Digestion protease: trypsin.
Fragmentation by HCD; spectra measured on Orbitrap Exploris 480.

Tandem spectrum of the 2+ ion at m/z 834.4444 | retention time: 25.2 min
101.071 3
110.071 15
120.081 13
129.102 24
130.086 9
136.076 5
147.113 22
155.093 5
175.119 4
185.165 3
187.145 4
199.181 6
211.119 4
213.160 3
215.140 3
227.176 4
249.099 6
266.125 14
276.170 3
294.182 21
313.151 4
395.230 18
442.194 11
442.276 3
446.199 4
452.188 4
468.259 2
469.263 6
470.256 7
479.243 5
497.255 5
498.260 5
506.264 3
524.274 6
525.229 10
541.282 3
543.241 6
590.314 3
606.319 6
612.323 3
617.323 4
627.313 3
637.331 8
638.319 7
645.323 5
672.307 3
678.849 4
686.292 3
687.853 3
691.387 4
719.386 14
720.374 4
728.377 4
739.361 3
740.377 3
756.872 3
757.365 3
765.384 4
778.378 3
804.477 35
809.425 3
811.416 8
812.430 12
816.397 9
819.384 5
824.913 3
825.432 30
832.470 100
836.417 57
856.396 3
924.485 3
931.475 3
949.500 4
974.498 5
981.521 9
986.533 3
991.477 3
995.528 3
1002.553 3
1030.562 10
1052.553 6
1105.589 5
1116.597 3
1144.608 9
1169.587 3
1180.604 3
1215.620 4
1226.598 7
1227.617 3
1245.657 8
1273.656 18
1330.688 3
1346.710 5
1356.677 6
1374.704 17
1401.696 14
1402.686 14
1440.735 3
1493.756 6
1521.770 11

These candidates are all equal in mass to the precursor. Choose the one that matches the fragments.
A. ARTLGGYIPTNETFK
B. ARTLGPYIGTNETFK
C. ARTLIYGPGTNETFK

A, sequence ARTLGGYIPTNETFK. Matched fragment ions of the b and y series: 21 for A, 17 for B and 16 for C.

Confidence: very strong
Peak identities:
147.113	y1
294.182	y2
395.230	y3
524.274	y4
638.319	y5
739.361	y6
836.417	y7
949.500	y8
1169.587	y10
1226.598	y11
1440.735	y13
442.276	b4
719.386	b7
832.470	b8
1030.562	b10
1144.608	b11
1273.656	b12
637.331	b12^2+
1374.704	b13
687.853	b13^2+
1521.770	b14
129.102	y1-H2O
130.086	y1-NH3
276.170	y2-H2O
506.264	y4-H2O
819.384	y7-NH3
211.119	b2-NH3
1356.677	b13-H2O
678.849	b13-H2O^2+
691.387	a7
804.477	a8
1245.657	a12
1346.710	a13
825.432	p-H2O^2+
187.145	int TL-CO
215.140	int TL
313.151	int PTN
442.194	int PTNE
543.241	int PTNET
120.081	imm. F
136.076	imm. Y